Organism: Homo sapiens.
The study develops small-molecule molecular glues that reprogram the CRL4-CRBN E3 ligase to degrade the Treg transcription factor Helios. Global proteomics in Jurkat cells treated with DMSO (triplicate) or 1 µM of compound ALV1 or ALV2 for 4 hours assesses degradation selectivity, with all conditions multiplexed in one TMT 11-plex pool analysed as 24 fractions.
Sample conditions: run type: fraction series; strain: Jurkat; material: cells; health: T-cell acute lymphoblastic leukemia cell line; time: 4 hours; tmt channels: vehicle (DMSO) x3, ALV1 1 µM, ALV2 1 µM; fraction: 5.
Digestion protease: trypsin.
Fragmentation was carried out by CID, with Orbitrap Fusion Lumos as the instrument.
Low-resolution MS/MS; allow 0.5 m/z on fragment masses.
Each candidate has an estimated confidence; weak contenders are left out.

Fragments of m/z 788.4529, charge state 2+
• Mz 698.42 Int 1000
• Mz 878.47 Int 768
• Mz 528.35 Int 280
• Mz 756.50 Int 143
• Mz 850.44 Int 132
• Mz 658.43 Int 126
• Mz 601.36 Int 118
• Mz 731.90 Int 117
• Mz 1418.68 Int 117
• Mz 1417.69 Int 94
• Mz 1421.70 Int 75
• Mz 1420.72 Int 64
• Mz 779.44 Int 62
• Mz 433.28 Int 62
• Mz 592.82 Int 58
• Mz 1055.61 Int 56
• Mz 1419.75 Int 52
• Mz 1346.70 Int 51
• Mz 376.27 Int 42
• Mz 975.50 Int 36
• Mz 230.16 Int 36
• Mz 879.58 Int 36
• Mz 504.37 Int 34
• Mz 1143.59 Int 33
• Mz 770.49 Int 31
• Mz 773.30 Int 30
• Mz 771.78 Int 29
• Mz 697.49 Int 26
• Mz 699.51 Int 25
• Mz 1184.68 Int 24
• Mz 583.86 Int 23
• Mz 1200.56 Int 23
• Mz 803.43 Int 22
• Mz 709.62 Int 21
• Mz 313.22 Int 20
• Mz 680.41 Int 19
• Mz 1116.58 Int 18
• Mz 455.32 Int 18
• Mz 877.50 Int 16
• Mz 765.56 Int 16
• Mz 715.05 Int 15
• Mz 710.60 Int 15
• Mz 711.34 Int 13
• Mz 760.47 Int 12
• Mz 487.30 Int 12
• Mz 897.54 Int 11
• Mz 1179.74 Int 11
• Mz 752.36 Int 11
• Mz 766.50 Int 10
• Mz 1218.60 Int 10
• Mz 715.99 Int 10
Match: [Acetyl]-AFMEK[TMT6plex]PPAGK[TMT6plex] (99%)
Modifications: acetylation on the N-terminus, a TMT 6/10/11-plex tag on K5 and a TMT 6/10/11-plex tag on K10 | Molecular formula: C67[13C]8H120N14[15N]2O18S | Theoretical neutral mass: 1574.8896 Da | Mass error: +1.0 ppm | Share of listed intensity explained: 73% | Cleavages seen: 9 of 9 | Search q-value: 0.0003
Peaks accounted for: 376.27 y1 +K[TMT6plex] | 433.28 y2 +G | 504.37 y3 +A | 601.36 y4 +P | 698.42 y5 +P | 528.35 y6++ +K[TMT6plex] | 1184.68 y7 +E | 592.82 y7++ | 658.43 y8++ +M | 731.90 y9++ +F | 878.47 b5 | 975.50 b6 +P | 1143.59 b8 +PA | 1200.56 b9 +G | 583.86 y7-H2O++ | 850.44 a5 | 779.44 precursor-H2O++ | 699.51 y5 13C | 879.58 b5 13C